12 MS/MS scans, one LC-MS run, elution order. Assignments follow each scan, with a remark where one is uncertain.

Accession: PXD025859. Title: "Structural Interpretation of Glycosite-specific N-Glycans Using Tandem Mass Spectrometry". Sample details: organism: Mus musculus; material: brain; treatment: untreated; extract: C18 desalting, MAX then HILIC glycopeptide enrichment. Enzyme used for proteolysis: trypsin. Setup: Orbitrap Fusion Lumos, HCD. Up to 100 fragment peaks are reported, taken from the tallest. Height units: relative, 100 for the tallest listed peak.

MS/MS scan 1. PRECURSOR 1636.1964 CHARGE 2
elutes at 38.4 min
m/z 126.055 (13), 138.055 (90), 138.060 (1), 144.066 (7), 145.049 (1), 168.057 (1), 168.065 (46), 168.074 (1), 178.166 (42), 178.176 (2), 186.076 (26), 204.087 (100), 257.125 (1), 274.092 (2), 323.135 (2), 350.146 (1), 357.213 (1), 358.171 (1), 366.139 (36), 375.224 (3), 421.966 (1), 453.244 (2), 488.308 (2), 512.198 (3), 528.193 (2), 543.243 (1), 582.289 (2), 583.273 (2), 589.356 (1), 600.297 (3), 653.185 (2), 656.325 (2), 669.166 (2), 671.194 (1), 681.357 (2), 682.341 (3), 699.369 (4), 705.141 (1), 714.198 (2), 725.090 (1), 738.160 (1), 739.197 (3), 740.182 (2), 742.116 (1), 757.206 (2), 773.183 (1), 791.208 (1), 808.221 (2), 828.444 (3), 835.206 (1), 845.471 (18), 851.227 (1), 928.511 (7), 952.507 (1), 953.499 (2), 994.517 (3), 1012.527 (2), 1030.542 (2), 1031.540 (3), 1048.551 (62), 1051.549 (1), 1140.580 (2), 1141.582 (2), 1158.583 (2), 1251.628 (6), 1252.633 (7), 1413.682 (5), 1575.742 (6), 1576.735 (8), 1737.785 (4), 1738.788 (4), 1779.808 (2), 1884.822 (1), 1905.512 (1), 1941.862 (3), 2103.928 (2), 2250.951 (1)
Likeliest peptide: ANATIEVK plus an N-glycan near 2426 Da; its composition is open (0.90)
Ions assigned:
- 138.06: oxonium HexNAc fragment
- 144.07: oxonium HexNAc fragment
- 168.07: oxonium HexNAc-2H2O
- 168.07: b2-H2O
- 186.08: oxonium HexNAc-H2O
- 204.09: oxonium HexNAc
- 257.13: b3
- 357.21: y3-H2O
- 358.17: b4
- 366.14: oxonium HexHexNAc
- 375.22: y3
- 453.24: b5-H2O
- 488.31: y4
- 512.20: oxonium HexHexNAcFuc
- 528.19: oxonium Hex2HexNAc
- 582.29: b6-H2O
- 583.27: b6-NH3
- 589.36: y5
- 600.30: b6
- 681.36: b7-H2O
- 682.34: b7-NH3
- 699.37: b7
- 845.47: Y0
- 1048.55: Y1
- 1251.63: Y2
- 1252.63: Y2 isotope
- 1413.68: Y3
- 1575.74: Y4
- 1576.74: Y4 isotope
- 1737.79: Y5
- 1738.79: Y5 isotope

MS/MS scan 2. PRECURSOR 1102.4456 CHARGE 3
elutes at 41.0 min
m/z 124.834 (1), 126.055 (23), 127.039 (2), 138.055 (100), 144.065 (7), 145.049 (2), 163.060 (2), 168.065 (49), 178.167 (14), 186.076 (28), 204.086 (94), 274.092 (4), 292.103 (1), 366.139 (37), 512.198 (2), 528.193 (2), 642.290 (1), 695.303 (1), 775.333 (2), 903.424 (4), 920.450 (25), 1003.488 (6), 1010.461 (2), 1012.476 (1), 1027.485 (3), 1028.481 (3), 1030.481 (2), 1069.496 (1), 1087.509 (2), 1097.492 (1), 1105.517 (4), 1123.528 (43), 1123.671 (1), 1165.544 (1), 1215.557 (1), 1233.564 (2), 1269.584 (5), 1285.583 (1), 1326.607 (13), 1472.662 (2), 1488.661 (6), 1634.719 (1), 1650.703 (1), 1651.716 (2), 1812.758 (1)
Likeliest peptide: no peptide assigned

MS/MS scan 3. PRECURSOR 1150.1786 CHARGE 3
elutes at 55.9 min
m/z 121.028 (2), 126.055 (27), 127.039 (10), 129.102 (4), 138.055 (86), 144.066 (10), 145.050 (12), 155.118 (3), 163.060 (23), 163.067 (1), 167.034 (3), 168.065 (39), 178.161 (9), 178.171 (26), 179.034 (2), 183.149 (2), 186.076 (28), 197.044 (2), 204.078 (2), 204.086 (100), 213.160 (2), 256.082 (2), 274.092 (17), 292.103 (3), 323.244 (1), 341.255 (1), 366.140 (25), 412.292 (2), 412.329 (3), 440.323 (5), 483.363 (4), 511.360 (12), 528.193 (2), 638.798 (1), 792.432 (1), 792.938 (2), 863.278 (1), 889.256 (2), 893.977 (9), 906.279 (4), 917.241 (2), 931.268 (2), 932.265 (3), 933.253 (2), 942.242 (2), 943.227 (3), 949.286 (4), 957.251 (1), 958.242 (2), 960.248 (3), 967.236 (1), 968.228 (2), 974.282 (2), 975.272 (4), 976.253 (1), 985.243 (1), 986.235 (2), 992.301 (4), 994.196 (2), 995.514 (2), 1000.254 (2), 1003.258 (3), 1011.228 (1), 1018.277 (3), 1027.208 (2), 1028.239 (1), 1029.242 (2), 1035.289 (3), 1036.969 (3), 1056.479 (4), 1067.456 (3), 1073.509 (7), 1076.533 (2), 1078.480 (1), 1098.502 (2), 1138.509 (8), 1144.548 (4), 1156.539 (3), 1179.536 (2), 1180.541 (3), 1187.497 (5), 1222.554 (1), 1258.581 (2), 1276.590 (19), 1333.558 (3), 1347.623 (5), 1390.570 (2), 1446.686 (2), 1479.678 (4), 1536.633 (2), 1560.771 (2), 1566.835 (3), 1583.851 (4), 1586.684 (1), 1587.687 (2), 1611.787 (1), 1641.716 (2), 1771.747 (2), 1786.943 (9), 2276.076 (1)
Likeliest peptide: KVLVAPPSEEANTTK carrying about 1865 Da of N-glycan of unsettled composition (0.90)
Ions assigned:
- 129.10: y1-H2O
- 138.06: oxonium HexNAc fragment
- 144.07: oxonium HexNAc fragment
- 168.07: oxonium HexNAc-2H2O
- 186.08: oxonium HexNAc-H2O
- 204.09: oxonium HexNAc
- 213.16: VL internal
- 323.24: b3-H2O
- 341.26: b3
- 366.14: oxonium HexHexNAc
- 412.33: a4
- 440.32: b4
- 483.36: a5
- 511.36: b5
- 528.19: oxonium Hex2HexNAc
- 792.43: Y0++
- 792.94: Y0++ isotope
- 893.98: Y1++
- 995.51: Y2++
- 1056.48: y10-NH3
- 1073.51: y10
- 1076.53: Y3++
- 1144.55: y11
- 1583.85: Y0
- 1786.94: Y1

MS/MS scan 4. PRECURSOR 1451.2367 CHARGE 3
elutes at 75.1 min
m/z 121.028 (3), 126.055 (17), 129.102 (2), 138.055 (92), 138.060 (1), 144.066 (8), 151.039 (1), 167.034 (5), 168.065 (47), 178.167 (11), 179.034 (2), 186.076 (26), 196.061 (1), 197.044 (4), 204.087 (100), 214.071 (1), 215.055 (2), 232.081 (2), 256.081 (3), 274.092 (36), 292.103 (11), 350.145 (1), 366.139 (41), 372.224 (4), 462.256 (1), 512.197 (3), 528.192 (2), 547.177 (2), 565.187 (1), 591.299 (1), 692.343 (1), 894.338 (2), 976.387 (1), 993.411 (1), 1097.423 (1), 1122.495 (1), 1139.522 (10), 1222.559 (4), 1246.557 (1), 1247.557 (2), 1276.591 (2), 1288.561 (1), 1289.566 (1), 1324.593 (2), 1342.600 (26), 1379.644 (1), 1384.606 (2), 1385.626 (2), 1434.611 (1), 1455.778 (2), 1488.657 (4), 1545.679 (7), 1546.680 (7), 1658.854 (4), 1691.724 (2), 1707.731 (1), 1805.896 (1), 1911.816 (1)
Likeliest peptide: GEN(HexNAc6Hex6Fuc1NeuAc3)FTETDVK selected as M+2 (0.90)
Intensity explained: 83%
Backbone bonds with an ion: 5 of 9
Ions assigned:
- 129.10: y1-H2O
- 138.06: oxonium HexNAc fragment
- 144.07: oxonium HexNAc fragment
- 168.07: oxonium HexNAc-2H2O
- 186.08: oxonium HexNAc-H2O
- 204.09: oxonium HexNAc
- 274.09: oxonium NeuAc-H2O
- 292.10: oxonium NeuAc
- 366.14: oxonium HexHexNAc
- 462.26: y4
- 512.20: oxonium HexHexNAcFuc
- 528.19: oxonium Hex2HexNAc
- 591.30: y5
- 692.34: y6
- 894.34: b8
- 976.39: b9-NH3
- 993.41: b9
- 1139.52: Y0
- 1342.60: Y1
- 1488.66: Y1+Fuc
- 1545.68: Y2
- 1546.68: Y2 isotope
- 1691.72: Y2+Fuc
- 1707.73: Y3

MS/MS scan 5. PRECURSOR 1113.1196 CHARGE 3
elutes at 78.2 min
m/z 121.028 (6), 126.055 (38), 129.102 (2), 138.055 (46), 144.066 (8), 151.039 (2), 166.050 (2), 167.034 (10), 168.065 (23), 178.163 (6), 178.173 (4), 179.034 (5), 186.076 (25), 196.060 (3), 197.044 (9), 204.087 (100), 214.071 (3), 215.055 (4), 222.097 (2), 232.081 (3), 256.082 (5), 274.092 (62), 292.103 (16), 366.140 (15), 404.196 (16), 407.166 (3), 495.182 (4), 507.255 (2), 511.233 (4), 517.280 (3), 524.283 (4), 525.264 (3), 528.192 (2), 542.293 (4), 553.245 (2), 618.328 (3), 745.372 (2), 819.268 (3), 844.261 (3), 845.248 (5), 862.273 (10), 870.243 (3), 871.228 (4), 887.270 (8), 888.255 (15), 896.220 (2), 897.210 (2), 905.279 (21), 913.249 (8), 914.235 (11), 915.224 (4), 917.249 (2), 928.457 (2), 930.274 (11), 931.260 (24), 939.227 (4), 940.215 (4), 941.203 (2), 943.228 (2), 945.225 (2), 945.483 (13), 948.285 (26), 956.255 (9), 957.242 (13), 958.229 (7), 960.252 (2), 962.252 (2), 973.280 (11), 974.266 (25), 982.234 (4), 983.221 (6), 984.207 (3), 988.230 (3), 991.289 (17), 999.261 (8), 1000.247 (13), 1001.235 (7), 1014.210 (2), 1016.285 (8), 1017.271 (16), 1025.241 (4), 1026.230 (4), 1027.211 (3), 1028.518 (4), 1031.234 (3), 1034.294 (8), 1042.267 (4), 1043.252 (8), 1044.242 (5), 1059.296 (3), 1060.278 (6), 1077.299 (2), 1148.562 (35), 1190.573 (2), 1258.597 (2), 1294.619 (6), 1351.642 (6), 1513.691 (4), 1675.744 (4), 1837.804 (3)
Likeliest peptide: GGN(HexNAc5Hex4Fuc1NeuAc2)VTLPC(cam)K (0.90)
Intensity explained: 44%
Backbone bonds with an ion: 3 of 8
Ions assigned:
- 129.10: y1-H2O
- 138.06: oxonium HexNAc fragment
- 144.07: oxonium HexNAc fragment
- 168.07: oxonium HexNAc-2H2O
- 186.08: oxonium HexNAc-H2O
- 204.09: oxonium HexNAc
- 274.09: oxonium NeuAc-H2O
- 292.10: oxonium NeuAc
- 366.14: oxonium HexHexNAc
- 404.20: y3
- 517.28: y4
- 524.28: b6-H2O
- 525.26: b6-NH3
- 528.19: oxonium Hex2HexNAc
- 542.29: b6
- 618.33: y5
- 945.48: Y0
- 1148.56: Y1
- 1294.62: Y1+Fuc
- 1351.64: Y2
- 1513.69: Y3
- 1675.74: Y4
- 1837.80: Y5

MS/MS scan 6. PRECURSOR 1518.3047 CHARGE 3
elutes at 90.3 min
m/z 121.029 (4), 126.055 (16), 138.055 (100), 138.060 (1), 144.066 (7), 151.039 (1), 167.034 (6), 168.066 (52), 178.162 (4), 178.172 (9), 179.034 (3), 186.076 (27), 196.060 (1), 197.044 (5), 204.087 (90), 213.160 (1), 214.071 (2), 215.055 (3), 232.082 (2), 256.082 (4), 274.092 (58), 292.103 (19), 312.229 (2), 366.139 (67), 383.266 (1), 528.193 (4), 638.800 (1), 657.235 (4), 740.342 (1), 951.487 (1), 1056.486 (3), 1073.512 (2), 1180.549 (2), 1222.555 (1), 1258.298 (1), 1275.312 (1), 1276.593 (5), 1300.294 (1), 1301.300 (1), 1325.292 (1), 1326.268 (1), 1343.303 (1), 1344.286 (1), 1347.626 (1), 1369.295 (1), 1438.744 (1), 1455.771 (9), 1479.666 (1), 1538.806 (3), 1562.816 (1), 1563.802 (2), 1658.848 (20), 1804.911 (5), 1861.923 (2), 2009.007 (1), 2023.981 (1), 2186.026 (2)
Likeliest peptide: VLVAPPSEEANTTK plus an N-glycan near 3097 Da; its composition is open (0.90)
Ions assigned:
- 138.06: oxonium HexNAc fragment
- 144.07: oxonium HexNAc fragment
- 168.07: oxonium HexNAc-2H2O
- 186.08: oxonium HexNAc-H2O
- 204.09: oxonium HexNAc
- 213.16: b2
- 274.09: oxonium NeuAc-H2O
- 292.10: oxonium NeuAc
- 312.23: b3
- 366.14: oxonium HexHexNAc
- 383.27: b4
- 528.19: oxonium Hex2HexNAc
- 657.24: oxonium HexHexNAcNeuAc
- 1056.49: y10-NH3
- 1073.51: y10
- 1455.77: Y0
- 1658.85: Y1
- 1861.92: Y2
- 2023.98: Y3
- 2186.03: Y4

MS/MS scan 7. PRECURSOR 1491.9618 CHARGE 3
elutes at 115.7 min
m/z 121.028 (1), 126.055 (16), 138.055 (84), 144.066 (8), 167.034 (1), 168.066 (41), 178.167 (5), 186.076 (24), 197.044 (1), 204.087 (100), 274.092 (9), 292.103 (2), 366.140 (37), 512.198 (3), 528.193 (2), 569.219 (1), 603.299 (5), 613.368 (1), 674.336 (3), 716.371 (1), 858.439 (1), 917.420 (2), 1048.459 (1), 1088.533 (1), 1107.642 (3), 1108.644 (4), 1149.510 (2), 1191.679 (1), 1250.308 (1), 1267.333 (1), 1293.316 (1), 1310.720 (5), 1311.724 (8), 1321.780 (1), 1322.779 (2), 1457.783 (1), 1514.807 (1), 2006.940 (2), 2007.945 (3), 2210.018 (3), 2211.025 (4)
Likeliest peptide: AVISMLNETMNEAPEETK plus an N-glycan near 2467 Da; its composition is open (0.90)
Ions assigned:
- 138.06: oxonium HexNAc fragment
- 144.07: oxonium HexNAc fragment
- 168.07: oxonium HexNAc-2H2O
- 186.08: oxonium HexNAc-H2O
- 204.09: oxonium HexNAc
- 366.14: oxonium HexHexNAc
- 512.20: oxonium HexHexNAcFuc
- 528.19: oxonium Hex2HexNAc
- 603.30: y5
- 674.34: y6
- 858.44: b8
- 917.42: y8
- 1048.46: y9
- 1149.51: y10
- 2006.94: Y0
- 2007.95: Y0 isotope
- 2210.02: Y1
- 2211.03: Y1 isotope

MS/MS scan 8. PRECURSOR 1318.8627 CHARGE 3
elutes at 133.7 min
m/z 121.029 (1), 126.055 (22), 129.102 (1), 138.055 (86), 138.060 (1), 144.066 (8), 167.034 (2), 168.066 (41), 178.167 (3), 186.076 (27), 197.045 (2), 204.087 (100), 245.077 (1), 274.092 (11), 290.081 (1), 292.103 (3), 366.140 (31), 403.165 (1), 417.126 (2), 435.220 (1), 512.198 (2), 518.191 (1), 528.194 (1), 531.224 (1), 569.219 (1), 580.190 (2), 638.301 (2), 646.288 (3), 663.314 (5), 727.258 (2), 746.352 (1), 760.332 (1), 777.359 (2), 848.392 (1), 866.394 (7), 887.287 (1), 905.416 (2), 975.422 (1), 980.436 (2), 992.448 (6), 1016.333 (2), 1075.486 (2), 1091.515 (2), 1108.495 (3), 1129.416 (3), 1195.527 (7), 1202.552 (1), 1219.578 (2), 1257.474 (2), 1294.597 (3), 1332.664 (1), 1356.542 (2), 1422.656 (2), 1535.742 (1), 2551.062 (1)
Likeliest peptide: no reliable match

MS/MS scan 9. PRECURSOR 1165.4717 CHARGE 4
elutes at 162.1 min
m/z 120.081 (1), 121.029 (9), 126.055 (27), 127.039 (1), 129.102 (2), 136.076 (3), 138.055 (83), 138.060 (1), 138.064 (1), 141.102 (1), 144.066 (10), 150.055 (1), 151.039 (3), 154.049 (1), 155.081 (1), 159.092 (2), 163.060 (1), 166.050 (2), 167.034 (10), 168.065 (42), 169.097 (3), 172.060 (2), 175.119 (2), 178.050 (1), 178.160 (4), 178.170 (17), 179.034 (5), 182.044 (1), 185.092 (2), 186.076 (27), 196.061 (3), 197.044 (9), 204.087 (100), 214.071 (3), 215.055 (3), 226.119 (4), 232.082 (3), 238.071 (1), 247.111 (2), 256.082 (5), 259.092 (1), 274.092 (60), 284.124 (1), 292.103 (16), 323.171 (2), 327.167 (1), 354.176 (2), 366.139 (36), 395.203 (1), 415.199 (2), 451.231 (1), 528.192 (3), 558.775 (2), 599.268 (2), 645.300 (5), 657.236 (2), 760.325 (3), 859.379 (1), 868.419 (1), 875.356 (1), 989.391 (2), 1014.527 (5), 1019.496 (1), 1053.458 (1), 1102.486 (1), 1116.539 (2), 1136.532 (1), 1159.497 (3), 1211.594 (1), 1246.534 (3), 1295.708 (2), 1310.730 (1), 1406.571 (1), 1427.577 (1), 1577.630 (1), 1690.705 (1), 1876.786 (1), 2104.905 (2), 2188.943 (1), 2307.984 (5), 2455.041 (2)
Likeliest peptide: LDWLGNC(cam)SGLNDDSYGYR, glycosylated (about 2554 Da of glycan, composition uncertain) (0.90)
Ions assigned:
- 136.08: imm. Y
- 138.06: oxonium HexNAc fragment
- 144.07: oxonium HexNAc fragment
- 159.09: imm. W
- 168.07: oxonium HexNAc-2H2O
- 175.12: y1
- 186.08: oxonium HexNAc-H2O
- 204.09: oxonium HexNAc
- 274.09: oxonium NeuAc-H2O
- 292.10: oxonium NeuAc
- 366.14: oxonium HexHexNAc
- 395.20: y3
- 415.20: b3
- 528.19: oxonium Hex2HexNAc
- 645.30: y5
- 657.24: oxonium HexHexNAcNeuAc
- 760.33: y6
- 859.38: b7
- 875.36: y7
- 989.39: y8
- 1102.49: y9
- 1159.50: y10
- 1246.53: y11
- 1406.57: y12
- 1577.63: y14
- 1690.71: y15
- 1876.79: y16
- 2104.91: Y0
- 2307.98: Y1

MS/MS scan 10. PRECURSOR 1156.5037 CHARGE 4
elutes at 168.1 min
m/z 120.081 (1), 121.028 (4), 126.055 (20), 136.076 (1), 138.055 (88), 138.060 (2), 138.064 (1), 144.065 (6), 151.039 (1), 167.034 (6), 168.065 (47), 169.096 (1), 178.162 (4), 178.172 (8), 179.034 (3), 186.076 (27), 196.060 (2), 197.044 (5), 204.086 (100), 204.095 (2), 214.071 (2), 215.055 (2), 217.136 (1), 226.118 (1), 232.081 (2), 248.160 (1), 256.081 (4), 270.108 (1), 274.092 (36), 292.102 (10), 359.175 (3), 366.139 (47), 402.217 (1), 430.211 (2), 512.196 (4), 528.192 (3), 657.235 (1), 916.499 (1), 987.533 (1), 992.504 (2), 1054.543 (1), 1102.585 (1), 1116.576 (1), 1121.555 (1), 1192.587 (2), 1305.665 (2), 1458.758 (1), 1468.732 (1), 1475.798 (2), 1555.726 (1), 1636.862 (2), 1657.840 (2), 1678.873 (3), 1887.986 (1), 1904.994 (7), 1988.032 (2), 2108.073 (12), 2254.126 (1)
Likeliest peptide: LMNAPLYLAEWQN(HexNAc5Hex6Fuc1NeuAc2)ITK selected as M+2 (0.90)
Intensity explained: 82%
Backbone bonds with an ion: 7 of 15
Source protein: Amino acid transporter heavy chain SLC3A2 (Slc3a2, P10852)
Species: Mus musculus
Ions assigned:
- 136.08: imm. Y
- 138.06: oxonium HexNAc fragment
- 144.07: oxonium HexNAc fragment
- 168.07: oxonium HexNAc-2H2O
- 169.10: AP internal
- 186.08: oxonium HexNAc-H2O
- 204.09: oxonium HexNAc
- 217.14: a2
- 248.16: y2
- 274.09: oxonium NeuAc-H2O
- 292.10: oxonium NeuAc
- 359.18: b3
- 366.14: oxonium HexHexNAc
- 402.22: a4
- 430.21: b4
- 512.20: oxonium HexHexNAcFuc
- 528.19: oxonium Hex2HexNAc
- 657.24: oxonium HexHexNAcNeuAc
- 916.50: b8
- 987.53: b9
- 1054.54: Y1++
- 1102.59: y9
- 1116.58: b10
- 1458.76: y12-NH3
- 1475.80: y12
- 1657.84: b14
- 1904.99: Y0
- 2108.07: Y1
- 2254.13: Y1+Fuc

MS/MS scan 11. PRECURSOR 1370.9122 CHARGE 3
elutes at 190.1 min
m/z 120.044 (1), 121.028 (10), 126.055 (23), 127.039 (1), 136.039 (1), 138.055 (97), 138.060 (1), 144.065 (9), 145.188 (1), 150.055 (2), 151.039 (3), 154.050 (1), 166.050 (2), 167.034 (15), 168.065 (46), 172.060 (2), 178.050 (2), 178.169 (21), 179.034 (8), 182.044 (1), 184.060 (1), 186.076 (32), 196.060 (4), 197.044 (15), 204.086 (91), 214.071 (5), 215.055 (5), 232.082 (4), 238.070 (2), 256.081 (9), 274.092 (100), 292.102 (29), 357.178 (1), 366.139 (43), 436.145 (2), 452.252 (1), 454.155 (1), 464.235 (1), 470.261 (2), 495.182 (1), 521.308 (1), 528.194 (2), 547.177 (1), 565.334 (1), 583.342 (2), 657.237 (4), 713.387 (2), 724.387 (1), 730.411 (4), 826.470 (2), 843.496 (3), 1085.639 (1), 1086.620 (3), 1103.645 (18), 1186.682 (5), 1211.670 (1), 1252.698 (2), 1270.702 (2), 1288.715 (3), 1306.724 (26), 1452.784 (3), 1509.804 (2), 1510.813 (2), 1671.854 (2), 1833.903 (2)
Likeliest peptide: ELNILFLN(HexNAc5Hex6Fuc1NeuAc3)K (0.90)
Intensity explained: 76%
Backbone bonds with an ion: 5 of 8
Ions assigned:
- 138.06: oxonium HexNAc fragment
- 144.07: oxonium HexNAc fragment
- 168.07: oxonium HexNAc-2H2O
- 186.08: oxonium HexNAc-H2O
- 204.09: oxonium HexNAc
- 274.09: oxonium NeuAc-H2O
- 292.10: oxonium NeuAc
- 357.18: b3
- 366.14: oxonium HexHexNAc
- 452.25: b4-H2O
- 470.26: b4
- 521.31: y4
- 528.19: oxonium Hex2HexNAc
- 565.33: b5-H2O
- 583.34: b5
- 657.24: oxonium HexHexNAcNeuAc
- 713.39: b6-NH3
- 730.41: b6
- 826.47: b7-NH3
- 843.50: b7
- 1103.65: Y0
- 1306.72: Y1
- 1452.78: Y1+Fuc
- 1509.80: Y2
- 1510.81: Y2 isotope
- 1671.85: Y3
- 1833.90: Y4

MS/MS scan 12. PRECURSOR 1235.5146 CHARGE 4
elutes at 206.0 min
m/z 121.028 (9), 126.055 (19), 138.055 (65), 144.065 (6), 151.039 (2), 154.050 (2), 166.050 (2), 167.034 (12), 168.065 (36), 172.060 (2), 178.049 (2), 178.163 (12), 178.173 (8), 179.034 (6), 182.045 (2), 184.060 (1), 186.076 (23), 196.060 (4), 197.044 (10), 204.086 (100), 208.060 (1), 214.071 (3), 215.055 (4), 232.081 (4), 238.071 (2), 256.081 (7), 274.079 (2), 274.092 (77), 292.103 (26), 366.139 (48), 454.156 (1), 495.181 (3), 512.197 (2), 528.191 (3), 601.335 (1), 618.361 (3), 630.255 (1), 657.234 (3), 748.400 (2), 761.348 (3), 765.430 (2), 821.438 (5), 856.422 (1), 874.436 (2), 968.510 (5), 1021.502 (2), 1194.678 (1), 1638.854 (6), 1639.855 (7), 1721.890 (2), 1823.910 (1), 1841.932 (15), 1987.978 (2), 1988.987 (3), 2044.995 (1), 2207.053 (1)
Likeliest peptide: MTQESALIFPFLN(HexNAc5Hex6Fuc1NeuAc4)K selected as M+2 (0.90)
Intensity explained: 77%
Backbone bonds with an ion: 3 of 13
Ions assigned:
- 138.06: oxonium HexNAc fragment
- 144.07: oxonium HexNAc fragment
- 168.07: oxonium HexNAc-2H2O
- 186.08: oxonium HexNAc-H2O
- 204.09: oxonium HexNAc
- 274.09: oxonium NeuAc-H2O
- 292.10: oxonium NeuAc
- 366.14: oxonium HexHexNAc
- 512.20: oxonium HexHexNAcFuc
- 528.19: oxonium Hex2HexNAc
- 601.34: y5-NH3
- 618.36: y5
- 630.26: b6-H2O
- 657.23: oxonium HexHexNAcNeuAc
- 748.40: y6-NH3
- 761.35: b7
- 765.43: y6
- 856.42: b8-H2O
- 874.44: b8
- 1021.50: b9
- 1638.85: Y0
- 1639.86: Y0 isotope
- 1841.93: Y1
- 1987.98: Y1+Fuc
- 1988.99: Y1+Fuc isotope
- 2207.05: Y3